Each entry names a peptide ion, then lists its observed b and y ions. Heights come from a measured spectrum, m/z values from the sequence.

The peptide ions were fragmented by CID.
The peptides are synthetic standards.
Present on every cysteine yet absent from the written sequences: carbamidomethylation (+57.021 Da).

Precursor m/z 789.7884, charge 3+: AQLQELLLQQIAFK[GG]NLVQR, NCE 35
303.178 | 3 <y2>,
313.187 | 4 <b3>,
402.246 | 5 <y3>,
436.259 | 2 <y6²⁺>,
441.246 | 2 <b4>,
509.793 | 9 <y7²⁺>,
515.330 | 2 <y4>,
545.312 | 9 <y8²⁺>,
570.288 | 3 <b5>,
601.854 | 2 <y9²⁺>,
629.373 | 10 <y5>,
665.883 | 7 <y10²⁺>,
683.372 | 4 <b6>,
729.912 | 10 <y11²⁺>,
796.456 | 3 <b7>,
842.996 | 28 <y13²⁺>,
871.511 | 5 <y6>,
899.539 | 27 <y14²⁺>,
909.540 | 5 <b8>,
964.060 | 14 <y15²⁺>,
983.560 | 1 <b16²⁺>,
1018.579 | 5 <y7>,
1028.089 | 53 <y16²⁺>,
1037.599 | 2 <b9>,
1084.631 | 100 <y17²⁺>,
1089.616 | 7 <y8>,
1165.658 | 2 <b10>,
1202.700 | 2 <y9>,
1278.742 | 2 <b11>,
1330.759 | 1 <y10>,
1349.779 | 2 <b12>

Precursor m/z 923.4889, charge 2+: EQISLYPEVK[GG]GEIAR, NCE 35
359.240 | 1 <y3>,
371.193 | 2 <b3>,
458.225 | 1 <b4>,
508.280 | 1 <y8²⁺>,
545.304 | 8 <y5>,
556.807 | 4 <y9²⁺>,
571.309 | 3 <b5>,
638.338 | 3 <y10²⁺>,
734.372 | 9 <b6>,
738.396 | 3 <y12²⁺>,
787.442 | 9 <y6>,
794.938 | 3 <y13²⁺>,
886.510 | 4 <y7>,
1015.553 | 2 <y8>,
1059.536 | 1 <b9>,
1112.606 | 100 <y9>,
1275.669 | 32 <y10>,
1301.674 | 2 <b10>,
1388.753 | 4 <y11>,
1475.785 | 7 <y12>,
1588.869 | 1 <y13>

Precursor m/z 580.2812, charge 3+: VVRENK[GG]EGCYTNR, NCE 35
175.119 | 1 <y1>,
199.144 | 3 <b2>,
289.162 | 6 <y2>,
355.245 | 12 <b3>,
357.155 | 5 <y5²⁺>,
385.666 | 2 <y6²⁺>,
390.210 | 25 <y3>,
420.738 | 20 <b6²⁺>,
450.187 | 1 <y7²⁺>,
484.288 | 6 <b4>,
485.259 | 39 <b7²⁺>,
513.770 | 17 <b8²⁺>,
553.273 | 51 <y4>,
571.256 | 11 <y8²⁺>,
593.785 | 6 <b9²⁺>,
598.331 | 24 <b5>,
628.278 | 2 <y9²⁺>,
675.317 | 8 <b10²⁺>,
692.799 | 3 <y10²⁺>,
713.304 | 25 <y5>,
725.841 | 3 <b11²⁺>,
770.325 | 100 <y6>,
770.850 | 67 <y11²⁺>,
782.862 | 3 <b12²⁺>,
820.384 | 6 <y12²⁺>,
840.469 | 5 <b6>,
899.368 | 20 <y7>,
969.511 | 4 <b7>,
1026.533 | 3 <b8>

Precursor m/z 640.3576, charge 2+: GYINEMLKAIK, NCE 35
221.092 | 13 <b2>,
260.197 | 8 <y2>,
331.234 | 24 <y3>,
334.176 | 6 <b3>,
416.752 | 1 <y7²⁺>,
448.219 | 3 <b4>,
459.329 | 21 <y4>,
473.773 | 30 <y8²⁺>,
475.244 | 2 <b8²⁺>,
510.763 | 3 <b9²⁺>,
530.315 | 98 <y9²⁺>,
567.305 | 2 <b10²⁺>,
572.413 | 19 <y5>,
577.262 | 8 <b5>,
611.847 | 13 <y10²⁺>,
703.453 | 44 <y6>,
708.302 | 8 <b6>,
821.386 | 14 <b7>,
832.496 | 39 <y7>,
946.539 | 100 <y8>,
949.481 | 6 <b8>,
1020.518 | 35 <b9>,
1059.623 | 21 <y9>,
1133.602 | 51 <b10>

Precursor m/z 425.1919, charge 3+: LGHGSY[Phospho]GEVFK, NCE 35
147.113 | 10 <y1>,
147.594 | 1 <y2²⁺>,
197.128 | 2 <y3²⁺>,
226.616 | 1 <b5²⁺>,
261.650 | 1 <y4²⁺>,
290.160 | 4 <y5²⁺>,
294.181 | 28 <y2>,
308.172 | 6 <b3>,
348.131 | 9 <b6²⁺>,
365.193 | 4 <b4>,
376.642 | 4 <b7²⁺>,
393.250 | 42 <y3>,
411.675 | 2 <y6²⁺>,
441.163 | 21 <b8²⁺>,
452.225 | 5 <b5>,
455.191 | 7 <y7²⁺>,
483.702 | 14 <y8²⁺>,
490.697 | 12 <b9²⁺>,
522.292 | 9 <y4>,
552.232 | 4 <y9²⁺>,
564.232 | 11 <b10²⁺>,
579.314 | 30 <y5>,
580.742 | 100 <y10²⁺>,
695.255 | 7 <b6>,
752.276 | 4 <b7>,
822.343 | 5 <y6>,
881.319 | 13 <b8>,
966.397 | 4 <y8>,
980.387 | 8 <b9>

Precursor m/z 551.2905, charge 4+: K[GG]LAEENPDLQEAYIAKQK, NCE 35
250.822 | 4 <y6³⁺>,
343.179 | 3 <b5²⁺>,
356.229 | 6 <b2>,
400.201 | 11 <b6²⁺>,
427.266 | 4 <b3>,
468.589 | 100 <y12³⁺>,
475.769 | 1 <y8²⁺>,
506.603 | 17 <y13³⁺>,
539.798 | 9 <y9²⁺>,
556.309 | 2 <b4>,
587.388 | 1 <y5>,
596.340 | 10 <y10²⁺>,
616.311 | 3 <y16³⁺>,
653.854 | 5 <y11²⁺>,
654.006 | 4 <y17³⁺>,
685.352 | 6 <b5>,
686.016 | 3 <b17³⁺>,
702.380 | 45 <y12²⁺>,
759.402 | 9 <y13²⁺>,
799.394 | 11 <b6>,
823.923 | 1 <y14²⁺>

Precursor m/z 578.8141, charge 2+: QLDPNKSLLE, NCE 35
242.150 | 27 <b2>,
261.145 | 73 <y2>,
357.177 | 27 <b3>,
374.229 | 7 <y3>,
400.729 | 53 <y7²⁺>,
448.745 | 13 <b8²⁺>,
458.243 | 13 <y8²⁺>,
461.261 | 53 <y4>,
505.287 | 100 <b9²⁺>,
514.785 | 40 <y9²⁺>,
568.273 | 13 <b5>,
696.367 | 13 <b6>,
703.398 | 7 <y6>,
800.451 | 47 <y7>,
896.484 | 60 <b8>,
915.478 | 47 <y8>,
1009.568 | 40 <b9>

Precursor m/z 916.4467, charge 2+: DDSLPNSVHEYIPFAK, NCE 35
318.093 | 2 <b3>,
365.218 | 2 <y3>,
462.271 | 41 <y4>,
575.355 | 5 <y5>,
595.814 | 2 <y10²⁺>,
652.835 | 2 <y11²⁺>,
701.362 | 100 <y12²⁺>,
729.305 | 1 <b7>,
738.419 | 7 <y6>,
757.904 | 5 <y13²⁺>,
801.420 | 32 <y14²⁺>,
828.373 | 2 <b8>,
843.394 | 1 <b15²⁺>,
858.933 | 20 <y15²⁺>,
867.461 | 9 <y7>,
965.432 | 5 <b9>,
1004.520 | 31 <y8>,
1094.475 | 6 <b10>,
1103.588 | 6 <y9>,
1190.620 | 6 <y10>,
1257.538 | 10 <b11>,
1304.663 | 3 <y11>,
1370.622 | 47 <b12>,
1401.716 | 33 <y12>,
1614.743 | 2 <b14>,
1685.781 | 3 <b15>

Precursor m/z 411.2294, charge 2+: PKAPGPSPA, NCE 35
187.108 | 100 <y2>,
226.155 | 40 <b2>,
274.140 | 7 <y3>,
274.663 | 1 <b6²⁺>,
297.192 | 28 <b3>,
318.179 | 6 <b7²⁺>,
362.703 | 6 <y8²⁺>,
366.706 | 36 <b8²⁺>,
371.193 | 7 <y4>,
394.245 | 29 <b4>,
428.214 | 7 <y5>,
451.266 | 19 <b5>,
525.267 | 40 <y6>,
548.319 | 7 <b6>,
596.304 | 48 <y7>,
635.351 | 84 <b7>,
724.399 | 24 <y8>,
732.404 | 1 <b8>

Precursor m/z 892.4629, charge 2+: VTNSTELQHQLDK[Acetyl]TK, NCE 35
402.198 | 5 <b4>,
418.266 | 54 <y3>,
456.251 | 2 <y7²⁺>,
503.246 | 3 <b5>,
505.749 | 2 <b9²⁺>,
520.280 | 2 <y8²⁺>,
533.293 | 35 <y4>,
569.778 | 3 <b10²⁺>,
576.822 | 12 <y9²⁺>,
626.320 | 3 <b11²⁺>,
632.289 | 9 <b6>,
641.344 | 3 <y10²⁺>,
646.377 | 41 <y5>,
683.833 | 3 <b12²⁺>,
691.867 | 17 <y11²⁺>,
735.383 | 28 <y12²⁺>,
745.373 | 13 <b7>,
768.886 | 5 <b13²⁺>,
774.436 | 49 <y6>,
792.405 | 57 <y13²⁺>,
819.410 | 46 <b14²⁺>,
842.929 | 29 <y14²⁺>,
873.431 | 41 <b8>,
911.495 | 100 <y7>,
1010.490 | 37 <b9>,
1039.553 | 40 <y8>,
1138.549 | 33 <b10>,
1152.637 | 68 <y9>,
1251.633 | 36 <b11>,
1281.680 | 29 <y10>,
1366.660 | 79 <b12>,
1382.727 | 17 <y11>,
1469.759 | 8 <y12>,
1536.765 | 21 <b13>,
1583.802 | 3 <y13>,
1637.813 | 23 <b14>

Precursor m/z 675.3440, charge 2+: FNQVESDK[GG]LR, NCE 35
262.119 | 20 <b2>,
288.203 | 11 <y2>,
390.177 | 5 <b3>,
431.225 | 1 <y6²⁺>,
480.759 | 2 <y7²⁺>,
489.246 | 2 <b4>,
530.341 | 1 <y3>,
531.746 | 12 <b8²⁺>,
544.788 | 100 <y8²⁺>,
588.288 | 2 <b9²⁺>,
601.810 | 4 <y9²⁺>,
618.288 | 99 <b5>,
645.368 | 2 <y4>,
705.320 | 2 <b6>,
732.400 | 6 <y5>,
820.347 | 2 <b7>,
960.511 | 1 <y7>,
1062.485 | 2 <b8>,
1088.569 | 41 <y8>,
1175.569 | 10 <b9>,
1202.612 | 2 <y9>

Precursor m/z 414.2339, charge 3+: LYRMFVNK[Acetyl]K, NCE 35
147.113 | 9 <y1>,
216.134 | 2 <y3²⁺>,
217.132 | 2 <b3²⁺>,
265.668 | 8 <y4²⁺>,
277.155 | 4 <b2>,
282.652 | 7 <b4²⁺>,
317.218 | 12 <y2>,
339.203 | 4 <y5²⁺>,
356.186 | 20 <b5²⁺>,
404.723 | 61 <y6²⁺>,
405.720 | 52 <b6²⁺>,
431.261 | 65 <y3>,
433.256 | 6 <b3>,
462.742 | 3 <b7²⁺>,
482.773 | 60 <y7²⁺>,
530.330 | 34 <y4>,
547.794 | 3 <b8²⁺>,
564.296 | 100 <b4>,
677.398 | 4 <y5>,
711.365 | 12 <b5>,
810.433 | 2 <b6>